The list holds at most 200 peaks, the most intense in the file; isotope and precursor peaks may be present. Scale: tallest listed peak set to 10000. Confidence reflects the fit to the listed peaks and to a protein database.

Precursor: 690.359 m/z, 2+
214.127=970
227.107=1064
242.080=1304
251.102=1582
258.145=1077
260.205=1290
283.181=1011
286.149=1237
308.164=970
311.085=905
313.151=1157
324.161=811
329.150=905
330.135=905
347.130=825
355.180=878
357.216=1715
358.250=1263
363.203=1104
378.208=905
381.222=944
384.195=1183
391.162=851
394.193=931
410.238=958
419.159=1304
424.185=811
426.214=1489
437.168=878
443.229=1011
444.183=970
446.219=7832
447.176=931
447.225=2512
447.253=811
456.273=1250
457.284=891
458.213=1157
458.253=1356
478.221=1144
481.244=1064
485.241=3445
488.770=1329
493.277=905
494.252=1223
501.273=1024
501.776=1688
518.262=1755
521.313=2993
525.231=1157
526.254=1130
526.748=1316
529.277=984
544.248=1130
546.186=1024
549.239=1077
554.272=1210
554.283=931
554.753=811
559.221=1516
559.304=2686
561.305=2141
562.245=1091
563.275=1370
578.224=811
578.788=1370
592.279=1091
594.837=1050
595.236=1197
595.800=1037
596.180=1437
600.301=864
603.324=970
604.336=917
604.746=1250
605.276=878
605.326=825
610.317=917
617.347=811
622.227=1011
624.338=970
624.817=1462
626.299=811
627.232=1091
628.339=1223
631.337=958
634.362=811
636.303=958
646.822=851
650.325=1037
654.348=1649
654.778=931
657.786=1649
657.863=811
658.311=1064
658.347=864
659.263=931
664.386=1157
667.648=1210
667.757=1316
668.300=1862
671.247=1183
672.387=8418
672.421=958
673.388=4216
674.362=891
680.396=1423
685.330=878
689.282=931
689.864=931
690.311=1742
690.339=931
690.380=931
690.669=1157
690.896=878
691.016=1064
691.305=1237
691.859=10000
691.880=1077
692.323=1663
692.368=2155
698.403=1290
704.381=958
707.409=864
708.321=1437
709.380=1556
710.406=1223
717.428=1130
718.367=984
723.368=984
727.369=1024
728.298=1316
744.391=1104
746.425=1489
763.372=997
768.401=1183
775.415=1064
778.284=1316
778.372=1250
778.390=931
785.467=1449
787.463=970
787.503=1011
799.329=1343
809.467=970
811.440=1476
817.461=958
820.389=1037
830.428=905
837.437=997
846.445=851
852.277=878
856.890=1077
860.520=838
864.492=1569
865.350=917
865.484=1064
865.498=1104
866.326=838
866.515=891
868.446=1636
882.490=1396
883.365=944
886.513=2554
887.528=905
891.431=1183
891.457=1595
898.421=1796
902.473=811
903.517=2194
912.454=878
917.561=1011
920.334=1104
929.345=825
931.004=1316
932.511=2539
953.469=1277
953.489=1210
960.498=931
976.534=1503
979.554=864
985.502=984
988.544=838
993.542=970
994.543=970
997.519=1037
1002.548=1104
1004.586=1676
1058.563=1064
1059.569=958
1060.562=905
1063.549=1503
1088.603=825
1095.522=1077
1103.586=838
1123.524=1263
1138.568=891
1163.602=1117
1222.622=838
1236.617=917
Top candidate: SAYGDTIIIPC[Propionamide]R (very strong)
Modifications: propionamide on C11; Monoisotopic mass: 1378.6915 Da; Bonds covered: 7 of 11; From protein: CD166 antigen (ALCAM, Q13740); Position in protein: 33-44; Taxon: Homo sapiens; Residues the ladder does not order: S1-Y3, P10-R12
Peak labels: 446.219 y(3) | 447.225 y(3) isotope | 501.273 y(8)++ | 559.304 y(4) | 595.236 b(6) | 672.387 y(5) | 673.388 y(5) isotope | 708.321 b(7) | 785.467 y(6) | 886.513 y(7) | 1058.563 y(9) | 1059.569 y(9) isotope

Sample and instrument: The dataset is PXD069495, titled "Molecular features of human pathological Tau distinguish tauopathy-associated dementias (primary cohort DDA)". The sample was taken from Homo sapiens. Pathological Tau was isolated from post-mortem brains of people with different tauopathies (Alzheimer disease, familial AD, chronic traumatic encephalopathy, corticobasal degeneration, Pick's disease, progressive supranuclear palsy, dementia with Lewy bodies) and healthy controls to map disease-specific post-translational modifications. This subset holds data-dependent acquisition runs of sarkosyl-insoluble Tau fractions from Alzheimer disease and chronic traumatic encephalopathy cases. Sample conditions: material: cerebral cortex; clinical group: Alzheimer disease; extract: sarkosyl-insoluble fraction. Digestion protease: trypsin. The instrument was timsTOF Pro.